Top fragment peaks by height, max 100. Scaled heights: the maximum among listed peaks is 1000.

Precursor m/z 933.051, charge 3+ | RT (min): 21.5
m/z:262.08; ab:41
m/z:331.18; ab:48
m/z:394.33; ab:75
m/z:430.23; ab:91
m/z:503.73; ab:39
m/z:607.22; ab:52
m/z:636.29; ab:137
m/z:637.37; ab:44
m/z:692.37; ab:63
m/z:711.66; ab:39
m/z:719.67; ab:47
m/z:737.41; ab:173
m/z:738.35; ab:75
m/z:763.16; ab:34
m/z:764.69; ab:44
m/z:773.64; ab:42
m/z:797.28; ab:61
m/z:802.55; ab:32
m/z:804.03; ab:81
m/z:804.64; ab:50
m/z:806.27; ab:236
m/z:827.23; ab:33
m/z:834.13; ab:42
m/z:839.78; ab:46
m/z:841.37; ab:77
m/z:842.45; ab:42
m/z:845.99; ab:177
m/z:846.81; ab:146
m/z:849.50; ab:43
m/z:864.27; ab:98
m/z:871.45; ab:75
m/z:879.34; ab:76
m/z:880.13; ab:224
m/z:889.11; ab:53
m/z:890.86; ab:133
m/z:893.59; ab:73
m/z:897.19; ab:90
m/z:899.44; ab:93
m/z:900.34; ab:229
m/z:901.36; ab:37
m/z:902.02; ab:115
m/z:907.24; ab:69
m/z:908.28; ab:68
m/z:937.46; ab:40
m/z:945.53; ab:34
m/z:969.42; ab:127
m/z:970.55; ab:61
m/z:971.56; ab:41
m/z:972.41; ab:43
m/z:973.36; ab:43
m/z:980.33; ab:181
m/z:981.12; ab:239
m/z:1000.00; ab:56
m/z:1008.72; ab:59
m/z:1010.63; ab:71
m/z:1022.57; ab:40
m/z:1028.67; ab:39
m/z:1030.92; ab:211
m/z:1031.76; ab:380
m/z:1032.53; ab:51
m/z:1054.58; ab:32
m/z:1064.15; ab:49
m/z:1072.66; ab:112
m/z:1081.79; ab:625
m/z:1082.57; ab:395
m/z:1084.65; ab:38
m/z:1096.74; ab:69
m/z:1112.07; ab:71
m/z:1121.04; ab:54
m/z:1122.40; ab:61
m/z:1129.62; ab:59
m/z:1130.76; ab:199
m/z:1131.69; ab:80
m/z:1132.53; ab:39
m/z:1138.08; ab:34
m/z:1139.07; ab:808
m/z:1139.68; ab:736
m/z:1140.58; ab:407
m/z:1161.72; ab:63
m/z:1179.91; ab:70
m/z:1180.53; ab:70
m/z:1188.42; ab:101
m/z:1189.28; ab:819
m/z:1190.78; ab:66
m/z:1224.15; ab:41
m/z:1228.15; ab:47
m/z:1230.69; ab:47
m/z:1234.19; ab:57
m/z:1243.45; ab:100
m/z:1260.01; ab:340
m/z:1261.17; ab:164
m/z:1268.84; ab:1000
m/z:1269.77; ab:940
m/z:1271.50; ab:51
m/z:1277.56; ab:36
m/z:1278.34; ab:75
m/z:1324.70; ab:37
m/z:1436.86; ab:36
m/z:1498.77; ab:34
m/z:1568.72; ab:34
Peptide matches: {"TC[+57.0215]C[+57.0215]VDTTSDFHTC[+57.0215]QDKGGHC[+57.0215]VSPK": 0.99}
Modifications: carbamidomethylation on C2, carbamidomethylation on C3, carbamidomethylation on C13 and carbamidomethylation on C20; Molecular formula: C111H173N35O42S4; Monoisotopic mass: 2796.1360 Da; Bonds covered: 15 of 23; Observed mass: 2796.131 Da; Residues whose order the peaks leave open: S8-F10, T12-Q14, G17-C20, P23-K24
What each peak is: 262.08 = b2, 331.18 = y3, 430.23 = y4, 636.29 = b5, 637.37 = b5 isotope, 737.41 = b6 or y13++, 806.27 = y14++, 841.37 = y8, 842.45 = y8 isotope, 899.44 = y23+++, 969.42 = y9, 970.55 = y9 isotope, 980.33 = y17++, 1030.92 = y18++, 1072.66 = y19-H2O++, 1081.79 = y19++, 1084.65 = y10, 1139.07 = y20++, 1188.42 = y21++, 1234.19 = b21++, 1268.84 = y22++, 1277.56 = b22++, 1324.70 = b11

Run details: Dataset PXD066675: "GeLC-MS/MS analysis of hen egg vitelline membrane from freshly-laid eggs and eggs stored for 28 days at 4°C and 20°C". The sample is from Gallus gallus. The study asks how the proteome of the hen egg vitelline membrane changes during 28 days of egg storage at 4 °C and at 20 °C. Membranes from freshly laid eggs and from stored eggs were pooled (six pools of four eggs per condition) and analysed by label-free GeLC-MS/MS in technical triplicate. The sample: strain: Lohmann Tradition laying hens; material: egg vitelline membrane; time: 28 days storage; treatment: storage at 4 °C. Protein cleavage by trypsin. Analysis was carried out on LTQ Orbitrap Velos. The fragment scans are low resolution (about ±0.5 m/z).